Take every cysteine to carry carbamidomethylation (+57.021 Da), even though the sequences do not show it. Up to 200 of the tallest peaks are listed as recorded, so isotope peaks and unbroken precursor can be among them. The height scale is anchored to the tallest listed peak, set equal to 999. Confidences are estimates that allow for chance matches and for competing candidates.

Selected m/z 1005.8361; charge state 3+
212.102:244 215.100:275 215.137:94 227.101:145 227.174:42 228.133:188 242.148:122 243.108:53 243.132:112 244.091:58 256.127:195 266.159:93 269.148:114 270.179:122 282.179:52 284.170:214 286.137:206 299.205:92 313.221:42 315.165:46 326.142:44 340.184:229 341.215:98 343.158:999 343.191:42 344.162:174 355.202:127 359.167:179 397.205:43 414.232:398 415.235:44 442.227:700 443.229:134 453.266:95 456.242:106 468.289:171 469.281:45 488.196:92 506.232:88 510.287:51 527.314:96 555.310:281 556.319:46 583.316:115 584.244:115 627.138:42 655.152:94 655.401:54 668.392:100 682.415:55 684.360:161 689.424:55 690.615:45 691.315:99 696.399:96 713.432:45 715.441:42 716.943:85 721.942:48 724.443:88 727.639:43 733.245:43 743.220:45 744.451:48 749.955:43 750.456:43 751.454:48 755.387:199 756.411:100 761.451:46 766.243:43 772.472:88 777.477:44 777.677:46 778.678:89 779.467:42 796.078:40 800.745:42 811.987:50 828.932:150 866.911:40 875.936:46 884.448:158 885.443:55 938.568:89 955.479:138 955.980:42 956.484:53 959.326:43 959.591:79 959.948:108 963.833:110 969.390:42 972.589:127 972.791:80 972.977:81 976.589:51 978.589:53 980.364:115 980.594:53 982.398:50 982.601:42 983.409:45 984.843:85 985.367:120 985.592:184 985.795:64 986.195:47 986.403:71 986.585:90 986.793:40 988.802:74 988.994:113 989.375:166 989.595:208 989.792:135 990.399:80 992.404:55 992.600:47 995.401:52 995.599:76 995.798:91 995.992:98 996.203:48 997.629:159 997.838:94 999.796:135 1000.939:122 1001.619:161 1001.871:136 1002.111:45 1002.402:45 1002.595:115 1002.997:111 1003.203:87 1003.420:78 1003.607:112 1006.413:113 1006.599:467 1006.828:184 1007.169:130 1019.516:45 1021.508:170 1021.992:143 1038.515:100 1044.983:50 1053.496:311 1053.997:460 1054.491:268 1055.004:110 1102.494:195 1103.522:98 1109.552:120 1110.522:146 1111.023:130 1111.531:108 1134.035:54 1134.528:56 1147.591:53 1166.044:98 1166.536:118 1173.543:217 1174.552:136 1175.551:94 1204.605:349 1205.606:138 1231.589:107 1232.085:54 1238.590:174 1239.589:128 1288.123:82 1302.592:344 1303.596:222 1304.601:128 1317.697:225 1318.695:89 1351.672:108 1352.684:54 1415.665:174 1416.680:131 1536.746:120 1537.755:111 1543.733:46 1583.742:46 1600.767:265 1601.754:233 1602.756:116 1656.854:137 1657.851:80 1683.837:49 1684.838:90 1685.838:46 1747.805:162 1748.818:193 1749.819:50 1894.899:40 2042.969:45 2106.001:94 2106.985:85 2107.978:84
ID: DVAGVILQNPNFFGQIEAM(ox)AEATDLAHK - 0.99
Modifications: oxidation on M19
Mass error: +1.9 ppm
Organism: Moorella thermoacetica
Neutral mass: 3014.486 Da
Residues the ladder does not order: D1-V2, P10-N11, A18-M19, E21-A22, H27-K28
Interpreted peaks:
215.100,b2+
228.133,int. VAG
266.159,y2-H2O+
270.179,int. GVI
284.170,y2+
286.137,b3+
315.165,a4+
326.142,int. NPN
341.215,int. AGVI
343.158,b4+
344.162,b4+ isotope
355.202,y3+
359.167,int. PNF
414.232,a5+
415.235,a5+ isotope
442.227,b5+
443.229,b5+ isotope
468.289,y4+
506.232,int. PNFF
527.314,a6+
555.310,b6+
583.316,y5+
668.392,b7+
684.360,y6+
691.315,int. PNFFGQ
884.448,y8+
955.479,y9+
956.484,y9+ isotope
1038.515,y10-CH4SO+
1044.983,y19-NH3++
1053.496,y19++
1053.997,y19++ isotope
1054.491,y19++ 2nd isotope
1109.552,y11-CH4SO+
1110.522,y20++
1111.023,y20++ isotope
1111.531,y20++ 2nd isotope
1166.044,y21-NH3++
1166.536,y21-NH3++ isotope
1173.543,y11+
1174.552,y11+ isotope
1175.551,y11+ 2nd isotope
1238.590,y12-CH4SO+
1239.589,y12-CH4SO+ isotope
1302.592,y12+
1303.596,y12+ isotope
1304.601,y12+ 2nd isotope
1351.672,y13-CH4SO+
1352.684,y13-CH4SO+ isotope
1415.665,y13+
1536.746,y15-CH4SO+
1537.755,y15-CH4SO+ isotope
1543.733,y14+
1600.767,y15+
1747.805,y16+
1748.818,y16+ isotope
1749.819,y16+ 2nd isotope
1894.899,y17+
2042.969,b19-H2O+
2106.001,y19+

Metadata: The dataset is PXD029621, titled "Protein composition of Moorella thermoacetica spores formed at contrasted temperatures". Organism: Moorella thermoacetica ATCC 39073. The study asks how sporulation temperature affects the structure and protein composition of Moorella thermoacetica spores. Spores were produced at the optimal (55 °C) or low-limit (45 °C) temperature, and total spore protein extracts were compared by label-free shotgun proteomics on three biological replicates per temperature. Experimental condition: strain: ATCC 39073; material: spores; treatment: sporulation at 55 °C; medium: meat liver agar; extract: total spore protein extract. For digestion, trypsin was used. Instrument: Exactive Plus, HCD.